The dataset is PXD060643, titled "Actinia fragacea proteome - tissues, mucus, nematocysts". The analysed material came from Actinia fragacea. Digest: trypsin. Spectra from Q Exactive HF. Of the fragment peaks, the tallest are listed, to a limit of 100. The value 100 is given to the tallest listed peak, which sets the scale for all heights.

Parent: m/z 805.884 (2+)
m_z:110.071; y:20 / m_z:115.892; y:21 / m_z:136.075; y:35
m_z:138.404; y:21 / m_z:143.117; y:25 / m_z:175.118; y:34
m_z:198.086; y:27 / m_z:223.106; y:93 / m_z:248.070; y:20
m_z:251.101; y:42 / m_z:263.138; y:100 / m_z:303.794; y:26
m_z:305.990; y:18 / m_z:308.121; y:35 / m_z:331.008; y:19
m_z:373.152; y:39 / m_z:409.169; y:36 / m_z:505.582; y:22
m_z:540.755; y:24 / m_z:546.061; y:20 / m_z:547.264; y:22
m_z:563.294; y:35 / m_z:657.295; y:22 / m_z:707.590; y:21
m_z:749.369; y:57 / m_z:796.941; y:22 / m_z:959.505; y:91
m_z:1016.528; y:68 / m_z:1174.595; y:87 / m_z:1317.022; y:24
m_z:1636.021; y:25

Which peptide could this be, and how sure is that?
* SYGEGTGPIWMSGLR (very high)

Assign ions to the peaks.
136.075 Y immonium
175.118 y1
223.106 a2
251.101 b2
308.121 b3
563.294 y5
749.369 y6
959.505 y8
1016.528 y9
1174.595 y11

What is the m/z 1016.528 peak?
The peak at m/z 1016.528 is assigned to y9, which represents the last 9 residues (GPIWMSGLR), charge 1+.

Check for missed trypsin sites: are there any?
None present.